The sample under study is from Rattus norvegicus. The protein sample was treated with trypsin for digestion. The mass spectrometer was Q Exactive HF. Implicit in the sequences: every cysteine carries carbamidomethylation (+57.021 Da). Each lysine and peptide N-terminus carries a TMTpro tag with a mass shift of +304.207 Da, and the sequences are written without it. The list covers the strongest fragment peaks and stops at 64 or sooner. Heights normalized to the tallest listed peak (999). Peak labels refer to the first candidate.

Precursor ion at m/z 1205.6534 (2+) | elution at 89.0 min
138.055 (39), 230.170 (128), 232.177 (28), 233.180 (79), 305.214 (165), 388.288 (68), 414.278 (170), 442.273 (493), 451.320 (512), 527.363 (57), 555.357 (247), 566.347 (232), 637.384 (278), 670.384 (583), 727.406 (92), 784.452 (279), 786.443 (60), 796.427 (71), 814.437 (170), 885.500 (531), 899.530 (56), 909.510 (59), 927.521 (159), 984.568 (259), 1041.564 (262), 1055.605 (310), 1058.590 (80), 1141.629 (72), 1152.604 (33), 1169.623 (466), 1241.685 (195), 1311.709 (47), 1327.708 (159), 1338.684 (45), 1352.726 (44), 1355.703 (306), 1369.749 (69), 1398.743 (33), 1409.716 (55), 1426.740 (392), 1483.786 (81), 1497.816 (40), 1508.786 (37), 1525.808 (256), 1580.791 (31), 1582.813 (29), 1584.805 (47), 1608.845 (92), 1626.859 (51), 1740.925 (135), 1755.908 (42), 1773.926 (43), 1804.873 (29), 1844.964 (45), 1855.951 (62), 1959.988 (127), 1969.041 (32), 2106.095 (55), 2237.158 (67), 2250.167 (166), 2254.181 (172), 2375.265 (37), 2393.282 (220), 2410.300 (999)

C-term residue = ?
Lysine (K)

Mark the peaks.
305.214 -> cleaved tag, 414.278 -> a1, 442.273 -> b1, 451.320 -> y1, 527.363 -> a2, 555.357 -> b2, 566.347 -> y2, 637.384 -> y3, 670.384 -> b3, 727.406 -> b4, 784.452 -> y4, 786.443 -> a5, 796.427 -> b5-H2O, 814.437 -> b5, 885.500 -> y5, 899.530 -> a6, 909.510 -> b6-H2O, 927.521 -> b6, 984.568 -> y6, 1041.564 -> b7, 1055.605 -> y7, 1141.629 -> a8, 1152.604 -> b8-NH3, 1169.623 -> b8, 1241.685 -> y8, 1327.708 -> a9, 1338.684 -> b9-NH3, 1352.726 -> y9-NH3, 1355.703 -> b9, 1369.749 -> y9, 1398.743 -> a10, 1409.716 -> b10-NH3, 1426.740 -> b10, 1483.786 -> y10, 1497.816 -> a11, 1508.786 -> b11-NH3, 1525.808 -> b11, 1608.845 -> b12-H2O, 1626.859 -> b12, 1740.925 -> y13, 1755.908 -> b13-H2O, 1773.926 -> b13, 1844.964 -> b14, 1855.951 -> y14, 1959.988 -> b15, 1969.041 -> y15, 2410.300 -> prec

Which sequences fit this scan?
HIDGSLNQWAVTFADK 99%

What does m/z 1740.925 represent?
You are looking at y13 at m/z 1740.925, which corresponds to the last 13 residues (GSLNQWAVTFADK), charge 1+.

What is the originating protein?
Dmx-like 2 (Dmxl2, F1M3W5), residues 616 to 631; number of other genes with the same peptide: 1.